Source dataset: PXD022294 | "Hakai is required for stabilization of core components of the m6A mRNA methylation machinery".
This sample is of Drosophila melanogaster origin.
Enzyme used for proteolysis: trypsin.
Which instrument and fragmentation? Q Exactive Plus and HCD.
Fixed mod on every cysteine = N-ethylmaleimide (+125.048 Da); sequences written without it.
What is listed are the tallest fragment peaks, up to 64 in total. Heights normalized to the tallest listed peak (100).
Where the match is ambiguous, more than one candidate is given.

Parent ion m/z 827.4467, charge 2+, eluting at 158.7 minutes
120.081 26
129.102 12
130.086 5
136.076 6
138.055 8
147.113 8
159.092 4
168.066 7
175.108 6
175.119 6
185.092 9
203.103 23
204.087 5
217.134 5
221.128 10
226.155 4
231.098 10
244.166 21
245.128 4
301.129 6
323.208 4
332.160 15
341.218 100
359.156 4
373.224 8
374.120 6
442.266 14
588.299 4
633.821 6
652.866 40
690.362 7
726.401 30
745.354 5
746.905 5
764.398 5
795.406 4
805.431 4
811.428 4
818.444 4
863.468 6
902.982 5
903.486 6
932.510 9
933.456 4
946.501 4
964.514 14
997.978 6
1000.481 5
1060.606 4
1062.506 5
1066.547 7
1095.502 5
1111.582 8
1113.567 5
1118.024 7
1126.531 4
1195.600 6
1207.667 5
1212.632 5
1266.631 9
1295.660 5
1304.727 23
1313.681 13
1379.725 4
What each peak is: y1 +K (147.113) | y2 +P (244.166) | y3 +P (341.218) | y4 +T (442.266) | y8 (932.510) | y9 +K (1060.606) | y10 +F (1207.667) | y11 +P (1304.727) | y11^2 (652.866) | y12^2 +F (726.401) | b2 +TT (203.103) | b8 (1000.481) | b9 +I (1113.567) | b10 +V (1212.632) | b11 +T (1313.681) | y1-H2O (129.102) | y1-NH3 (130.086) | y2-H2O (226.155) | y3-H2O (323.208) | b2-H2O (185.092) | b3-H2O (332.160) | b10-NH3 (1195.600) | b11-H2O (1295.660) | a2 (175.108) | prec-H2O^2 (818.444) | internal FP-CO (217.134) | internal FP (245.128) | internal PFK (373.224) | internal PFKDYI (764.398) | imm F (120.081) | imm Y (136.076)
Candidate peptides: {"TTFPFKDYIVTPPK": "99%"}
PTMs: none
Elemental formula: C81H120N16O21
Theoretical neutral mass: 1652.8814 Da
Share of listed intensity explained: 68%
Bonds covered: 11 of 13
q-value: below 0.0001
Source protein: Adipocyte plasma membrane-associated protein Hemomucin (Hmu, Q9VB46)
Taxon: Drosophila melanogaster
Observed mass: 1652.879 Da
Residues the ladder does not order: D7-Y8